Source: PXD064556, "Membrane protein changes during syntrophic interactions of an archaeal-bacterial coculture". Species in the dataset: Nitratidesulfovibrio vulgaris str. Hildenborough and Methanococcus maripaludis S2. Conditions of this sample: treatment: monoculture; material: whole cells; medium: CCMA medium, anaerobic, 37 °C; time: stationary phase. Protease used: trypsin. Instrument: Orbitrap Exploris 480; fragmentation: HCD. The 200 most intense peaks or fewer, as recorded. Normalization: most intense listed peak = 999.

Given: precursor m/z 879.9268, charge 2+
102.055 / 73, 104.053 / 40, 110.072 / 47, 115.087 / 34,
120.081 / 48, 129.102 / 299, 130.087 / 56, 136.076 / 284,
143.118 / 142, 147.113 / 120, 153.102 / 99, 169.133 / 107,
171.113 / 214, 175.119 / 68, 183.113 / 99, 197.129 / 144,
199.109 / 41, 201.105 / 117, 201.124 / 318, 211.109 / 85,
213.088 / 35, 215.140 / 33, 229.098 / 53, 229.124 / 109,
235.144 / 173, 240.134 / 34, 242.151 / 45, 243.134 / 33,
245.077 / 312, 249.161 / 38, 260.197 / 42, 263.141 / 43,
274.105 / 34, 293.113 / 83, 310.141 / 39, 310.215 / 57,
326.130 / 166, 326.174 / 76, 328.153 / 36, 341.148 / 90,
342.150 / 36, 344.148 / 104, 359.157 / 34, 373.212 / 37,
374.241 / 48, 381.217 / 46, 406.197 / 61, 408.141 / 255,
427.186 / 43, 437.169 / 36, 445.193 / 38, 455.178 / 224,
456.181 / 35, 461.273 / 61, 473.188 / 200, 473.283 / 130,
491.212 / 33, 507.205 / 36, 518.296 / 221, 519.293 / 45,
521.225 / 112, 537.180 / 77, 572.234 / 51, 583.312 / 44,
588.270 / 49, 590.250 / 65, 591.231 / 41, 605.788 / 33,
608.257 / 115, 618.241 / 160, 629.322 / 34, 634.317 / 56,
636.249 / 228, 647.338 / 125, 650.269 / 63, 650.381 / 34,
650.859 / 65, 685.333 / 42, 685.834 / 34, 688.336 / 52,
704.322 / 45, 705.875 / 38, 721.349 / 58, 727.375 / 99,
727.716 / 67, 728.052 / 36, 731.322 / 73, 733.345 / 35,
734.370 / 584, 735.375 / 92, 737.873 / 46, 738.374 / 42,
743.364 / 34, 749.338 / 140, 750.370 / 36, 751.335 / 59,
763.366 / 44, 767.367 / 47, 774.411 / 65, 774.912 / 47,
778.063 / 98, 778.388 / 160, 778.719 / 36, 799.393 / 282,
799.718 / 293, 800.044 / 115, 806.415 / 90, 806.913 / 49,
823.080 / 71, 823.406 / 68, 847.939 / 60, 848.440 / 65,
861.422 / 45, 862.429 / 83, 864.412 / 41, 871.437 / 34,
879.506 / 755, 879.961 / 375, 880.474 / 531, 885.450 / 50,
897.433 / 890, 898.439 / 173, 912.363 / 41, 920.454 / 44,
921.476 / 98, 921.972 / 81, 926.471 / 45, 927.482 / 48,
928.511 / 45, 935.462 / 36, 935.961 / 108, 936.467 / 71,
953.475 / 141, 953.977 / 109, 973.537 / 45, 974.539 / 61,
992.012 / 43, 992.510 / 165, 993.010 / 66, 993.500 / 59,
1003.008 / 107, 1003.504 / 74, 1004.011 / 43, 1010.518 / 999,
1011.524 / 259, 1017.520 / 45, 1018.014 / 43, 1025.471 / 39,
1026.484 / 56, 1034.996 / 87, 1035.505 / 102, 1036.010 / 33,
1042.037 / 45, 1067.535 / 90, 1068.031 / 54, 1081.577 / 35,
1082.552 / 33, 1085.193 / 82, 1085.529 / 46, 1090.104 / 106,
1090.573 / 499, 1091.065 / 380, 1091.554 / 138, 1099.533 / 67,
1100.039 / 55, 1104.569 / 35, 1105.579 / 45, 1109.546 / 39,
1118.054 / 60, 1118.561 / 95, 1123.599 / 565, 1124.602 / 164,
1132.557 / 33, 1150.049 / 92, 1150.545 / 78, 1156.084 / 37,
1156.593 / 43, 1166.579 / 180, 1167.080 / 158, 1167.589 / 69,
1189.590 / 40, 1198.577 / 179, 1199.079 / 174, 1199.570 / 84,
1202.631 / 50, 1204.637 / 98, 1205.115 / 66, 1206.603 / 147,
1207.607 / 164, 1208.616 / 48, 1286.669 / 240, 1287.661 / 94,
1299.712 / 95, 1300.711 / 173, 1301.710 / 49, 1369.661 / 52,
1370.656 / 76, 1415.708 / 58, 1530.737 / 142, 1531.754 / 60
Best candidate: EVDEYILYSEGSNIK - secure
Chemical formula: C78H119N17O29
Cleavages seen: 13 of 14
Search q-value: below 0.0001
Protein: DNA-directed RNA polymerase subunit Rpo1C (rpo1C, Q6LXI7)
Protein positions: 231-245
Protein's organism: Methanococcus maripaludis
Residues the ladder does not order: E1-V2
Peaks accounted for:
a1 102.055
y1-H2O 129.102
y1-NH3 130.087
immonium Y 136.076
y1 147.113
a2 201.124
b2-H2O 211.109
internal-DE 245.077
y2 260.197
internal-SEG 274.105
internal-EY 293.113
b3 344.148
y3 374.241
internal-EYI 406.197
internal-DEY 408.141
internal-YSEG 437.169
a4 445.193
b4-H2O 455.178
b4-H2O isotope 456.181
y4 461.273
b4 473.188
y5 518.296
internal-DEYI 521.225
a5 608.257
b5-H2O 618.241
y6-H2O 629.322
b5 636.249
y6 647.338
b6-H2O 731.322
y7 734.370
y7 isotope 735.375
b6 749.338
b7 862.429
y8 897.433
y8 isotope 898.439
y9-H2O 992.510
y9 1010.518
y9 isotope 1011.524
y10 1123.599
y10 isotope 1124.602
y11 1286.669
y11 isotope 1287.661
y12 1415.708
y13 1530.737